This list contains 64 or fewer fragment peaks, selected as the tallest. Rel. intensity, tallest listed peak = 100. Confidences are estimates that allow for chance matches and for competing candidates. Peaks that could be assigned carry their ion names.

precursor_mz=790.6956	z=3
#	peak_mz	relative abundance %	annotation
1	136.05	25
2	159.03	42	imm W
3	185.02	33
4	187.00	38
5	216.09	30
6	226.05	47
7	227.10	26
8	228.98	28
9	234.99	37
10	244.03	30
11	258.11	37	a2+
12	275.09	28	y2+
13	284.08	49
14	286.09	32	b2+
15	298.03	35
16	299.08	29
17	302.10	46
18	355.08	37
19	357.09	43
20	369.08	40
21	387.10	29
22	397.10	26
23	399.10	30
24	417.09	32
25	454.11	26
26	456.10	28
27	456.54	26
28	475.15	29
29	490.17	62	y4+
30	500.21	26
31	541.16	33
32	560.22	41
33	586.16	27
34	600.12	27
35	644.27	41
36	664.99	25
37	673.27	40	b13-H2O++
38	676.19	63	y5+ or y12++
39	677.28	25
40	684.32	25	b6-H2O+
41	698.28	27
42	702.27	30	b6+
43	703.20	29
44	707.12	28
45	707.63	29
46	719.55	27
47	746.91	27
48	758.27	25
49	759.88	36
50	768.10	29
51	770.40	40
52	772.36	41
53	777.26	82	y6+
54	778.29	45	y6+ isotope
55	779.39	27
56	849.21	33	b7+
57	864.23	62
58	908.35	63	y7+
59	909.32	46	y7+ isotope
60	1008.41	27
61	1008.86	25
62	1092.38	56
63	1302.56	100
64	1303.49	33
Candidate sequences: {"VWN[Deamidated]GEDFVATGGEVMTWSQQK": "75%"}
Neutral mass: 2369.065 Da

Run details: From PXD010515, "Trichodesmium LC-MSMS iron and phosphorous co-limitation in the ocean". The sample originates from Trichodesmium erythraeum IMS101. The sample: strain: IMS101. The digest was prepared with trypsin. The measurements were made on Orbitrap Fusion. Fragment tolerance: 0.5 m/z.